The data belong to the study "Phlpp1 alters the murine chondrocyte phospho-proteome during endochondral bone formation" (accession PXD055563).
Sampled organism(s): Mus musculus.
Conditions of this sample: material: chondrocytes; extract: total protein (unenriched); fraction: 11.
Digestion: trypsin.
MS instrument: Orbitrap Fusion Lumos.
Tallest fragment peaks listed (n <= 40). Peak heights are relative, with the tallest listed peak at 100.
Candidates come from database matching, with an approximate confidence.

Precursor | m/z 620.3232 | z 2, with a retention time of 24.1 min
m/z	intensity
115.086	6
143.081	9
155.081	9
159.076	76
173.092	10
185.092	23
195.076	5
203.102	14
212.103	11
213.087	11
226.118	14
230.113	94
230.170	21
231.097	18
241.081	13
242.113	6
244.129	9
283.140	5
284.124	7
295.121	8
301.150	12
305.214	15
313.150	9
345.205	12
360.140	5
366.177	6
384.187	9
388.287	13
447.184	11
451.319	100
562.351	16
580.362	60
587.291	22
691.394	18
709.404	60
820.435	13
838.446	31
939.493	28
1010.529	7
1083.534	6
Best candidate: SAAATEEEK[TMTpro] - firm
PTMs: a TMTpro tag on K9; Precursor mass error: +0.3 ppm; Intensity explained: 80%; From protein: ATP-dependent RNA helicase DHX29 (Dhx29, Q6PGC1); Location: 345-353
Assignments:
| m/z | ion |
|---|---|
| 115.086 | internal AA-CO |
| 143.081 | internal AA |
| 155.081 | internal AT-H2O |
| 159.076 | b2 |
| 173.092 | internal AT |
| 203.102 | internal TE-CO |
| 212.103 | b3-H2O |
| 213.087 | internal TE-H2O |
| 226.118 | internal AAT-H2O |
| 230.113 | b3 |
| 231.097 | internal TE |
| 244.129 | internal AAT |
| 283.140 | b4-H2O |
| 301.150 | b4 |
| 305.214 | tag ion |
| 360.140 | internal TEE |
| 384.187 | b5-H2O |
| 451.319 | y1 |
| 562.351 | y2-H2O |
| 580.362 | y2 |
| 691.394 | y3-H2O |
| 709.404 | y3 |
| 820.435 | y4-H2O |
| 838.446 | y4 |
| 939.493 | y5 |
| 1010.529 | y6 |